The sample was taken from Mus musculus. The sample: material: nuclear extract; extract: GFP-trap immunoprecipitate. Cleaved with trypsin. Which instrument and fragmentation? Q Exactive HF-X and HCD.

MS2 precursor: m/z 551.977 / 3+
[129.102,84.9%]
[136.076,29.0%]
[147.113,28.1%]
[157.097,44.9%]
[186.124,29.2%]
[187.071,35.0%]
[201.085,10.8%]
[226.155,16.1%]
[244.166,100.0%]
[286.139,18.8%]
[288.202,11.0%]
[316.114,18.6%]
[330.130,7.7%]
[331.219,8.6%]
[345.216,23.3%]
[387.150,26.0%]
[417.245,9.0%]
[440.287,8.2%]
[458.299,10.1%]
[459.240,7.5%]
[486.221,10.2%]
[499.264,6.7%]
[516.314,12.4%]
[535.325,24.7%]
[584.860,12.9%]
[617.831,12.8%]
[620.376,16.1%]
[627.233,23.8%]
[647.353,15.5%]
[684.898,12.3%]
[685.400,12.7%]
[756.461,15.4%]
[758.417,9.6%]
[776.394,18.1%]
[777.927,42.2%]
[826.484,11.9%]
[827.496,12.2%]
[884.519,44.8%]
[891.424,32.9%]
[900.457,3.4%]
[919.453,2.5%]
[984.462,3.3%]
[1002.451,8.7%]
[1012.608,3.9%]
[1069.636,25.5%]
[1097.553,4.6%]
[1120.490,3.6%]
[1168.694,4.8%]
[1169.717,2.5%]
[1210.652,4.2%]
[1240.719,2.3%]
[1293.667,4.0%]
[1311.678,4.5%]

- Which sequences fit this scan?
  * VGEEAVGKGAGGALLTPK, probability 0.99

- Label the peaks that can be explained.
  - y2, 244.166
- a2, 129.102
- b2, 157.097
- y10, 884.519
- y17++, 777.927
- int(GE), 187.071
- int(GK), 186.124
- y1, 147.113
- int(GEEA), 387.150
- y12, 1069.636
- y12++, 535.325
- y3, 345.216
- b3, 286.139
- int(GEE), 316.114
- y2-H2O, 226.155
- y14++, 620.376
- y8, 756.461
- y13++, 584.860
- y15++ M+1, 685.400
- y15++, 684.898
- y9, 827.496
- int(EA), 201.085
- b5, 486.221
- y4, 458.299
- y4-H2O, 440.287
- int(EEA), 330.130
- y13, 1168.694
- y11, 1012.608

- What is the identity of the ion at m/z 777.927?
  The ion at m/z 777.927 is y17++, corresponding to the last 17 residues (GEEAVGKGAGGALLTPK), charge 2+.

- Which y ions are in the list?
  y1, y2, y3, y4, y8, y9, y10, y11, y12, y13, y14, y15 and y17.